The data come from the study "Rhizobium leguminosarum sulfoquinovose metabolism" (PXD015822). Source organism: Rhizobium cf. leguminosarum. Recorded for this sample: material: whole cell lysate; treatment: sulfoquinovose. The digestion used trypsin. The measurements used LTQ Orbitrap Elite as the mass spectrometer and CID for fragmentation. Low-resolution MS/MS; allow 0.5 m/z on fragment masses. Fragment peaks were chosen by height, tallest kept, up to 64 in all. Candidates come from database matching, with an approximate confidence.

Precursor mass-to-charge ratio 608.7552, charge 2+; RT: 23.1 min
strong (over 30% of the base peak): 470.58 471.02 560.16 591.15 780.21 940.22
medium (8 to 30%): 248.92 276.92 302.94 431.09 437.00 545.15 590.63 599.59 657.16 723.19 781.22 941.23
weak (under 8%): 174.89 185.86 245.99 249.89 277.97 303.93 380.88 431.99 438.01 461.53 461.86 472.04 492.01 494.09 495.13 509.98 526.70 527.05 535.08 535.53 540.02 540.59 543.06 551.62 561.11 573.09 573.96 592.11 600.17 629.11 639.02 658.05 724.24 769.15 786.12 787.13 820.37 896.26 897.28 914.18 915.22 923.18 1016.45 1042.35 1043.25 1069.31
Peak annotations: y8++ (470.58), y8 (940.22), y7 (780.21), y5 (560.16), y8 13C (941.23), b3 (437.00), b2 (276.92), y7 13C (781.22), y4 (431.09), a2 (248.92), y6 (723.19), y3 (302.94), prec-H2O++ (599.59), b5 (657.16), b6 (786.12), b7 (914.18), b3 13C (438.01), y9++ (535.08), b4 (494.09), y5 13C (561.11), b6 13C (787.13), y8-NH3 (923.18), y6 13C (724.24), b9 (1042.35), b7 13C (915.22), a5 (629.11), y1 (174.89), b7-NH3 (897.28), b7-H2O (896.26), y4 13C (431.99), b9 13C (1043.25), y2 (245.99), b5 13C (658.05)
Matches:
* FEC[+57.0215]GYEQGAR - 99%
Chemical formula: C51H73N15O18S | Calculated monoisotopic mass: 1215.4979 Da | Mass error: -1.7 ppm | Intensity explained: 74% | Bonds covered: 9 of 9 | Precursor neutral mass: 1215.496 Da | Residues whose order the peaks leave open: none